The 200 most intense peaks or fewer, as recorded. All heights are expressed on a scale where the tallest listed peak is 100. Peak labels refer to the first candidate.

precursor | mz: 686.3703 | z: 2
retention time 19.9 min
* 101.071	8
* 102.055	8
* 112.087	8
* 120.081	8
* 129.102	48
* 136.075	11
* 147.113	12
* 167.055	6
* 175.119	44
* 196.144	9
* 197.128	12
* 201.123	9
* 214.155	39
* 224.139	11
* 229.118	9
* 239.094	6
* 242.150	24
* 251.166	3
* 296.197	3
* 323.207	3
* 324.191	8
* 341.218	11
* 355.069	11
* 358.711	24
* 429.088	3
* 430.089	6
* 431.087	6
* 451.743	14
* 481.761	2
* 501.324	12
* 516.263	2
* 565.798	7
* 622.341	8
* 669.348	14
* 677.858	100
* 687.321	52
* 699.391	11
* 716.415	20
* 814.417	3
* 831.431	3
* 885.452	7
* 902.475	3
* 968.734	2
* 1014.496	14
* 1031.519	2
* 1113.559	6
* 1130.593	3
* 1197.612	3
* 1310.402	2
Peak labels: 175.119 y1, 501.324 y4, 716.415 y6, 358.711 y6++, 902.475 y8, 451.743 y8++, 1031.519 y9, 516.263 y9++, 1130.593 y10, 565.798 y10++, 622.341 y11++, 242.150 b2, 341.218 b3, 1197.612 b11, 699.391 y6-NH3, 814.417 y7-NH3, 885.452 y8-NH3, 1014.496 y9-NH3, 1113.559 y10-NH3, 224.139 b2-H2O, 323.207 b3-H2O, 324.191 b3-NH3, 101.071 a1, 214.155 a2, 677.858 parent-NH3++, 201.123 VE-CO internal, 229.118 VE internal, 102.055 immonium E, 112.087 immonium R-NH3
Best candidate: QLVEADTNGLRR (99%)
Chemical formula: C56H98N20O20; Error: -0.4 ppm; Explained intensity: 66%; Protein match: Keratin 36 (KRT36, A0A452FUX2); Location: 190-201; Species: Capra hircus; Measured neutral mass: 1370.726 Da; Order not shown by the fragments: A5-D6, T7-N8, G9-R11

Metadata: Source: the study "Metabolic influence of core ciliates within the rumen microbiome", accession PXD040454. This one is from Capra hircus. Recorded for this sample: material: rumen fluid. Digested with trypsin. The measurements were made on Q Exactive HF.